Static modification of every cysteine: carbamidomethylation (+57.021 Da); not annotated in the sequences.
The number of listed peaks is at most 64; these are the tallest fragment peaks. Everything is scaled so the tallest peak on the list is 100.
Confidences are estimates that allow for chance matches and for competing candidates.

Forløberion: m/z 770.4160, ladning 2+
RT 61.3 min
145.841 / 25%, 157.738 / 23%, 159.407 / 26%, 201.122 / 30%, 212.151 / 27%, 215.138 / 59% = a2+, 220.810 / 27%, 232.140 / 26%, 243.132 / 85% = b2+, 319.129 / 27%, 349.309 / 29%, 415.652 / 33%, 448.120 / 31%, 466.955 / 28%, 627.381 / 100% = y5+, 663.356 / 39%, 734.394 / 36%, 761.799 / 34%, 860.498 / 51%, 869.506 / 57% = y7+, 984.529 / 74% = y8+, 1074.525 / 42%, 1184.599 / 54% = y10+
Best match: ELLAEDLEPLIER, 90%
Molecular formula: C68H114N16O24
Precursor mass error: -1.1 ppm
Explained intensity: 44%
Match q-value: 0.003
Species: Mycolicibacterium smegmatis

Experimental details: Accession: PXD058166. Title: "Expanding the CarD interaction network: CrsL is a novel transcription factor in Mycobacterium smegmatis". The sample was taken from Mycolicibacterium smegmatis. FLAG pull-downs were used to find interaction partners of the essential transcription factor CarD and of ApeB in Mycobacterium smegmatis. Eluates from CarD-FLAG, ApeB-FLAG and untagged wild-type strains were analysed at exponential and stationary growth phase, one run each. Experimental condition: material: cells; genotype: wild type (untagged); time: stationary phase (24 h); medium: Middlebrook 7H9 with 0.2% glycerol and 0.05% Tween 80; extract: anti-FLAG immunoprecipitation eluate. Digestion: trypsin. Setup: Orbitrap Fusion Lumos, HCD.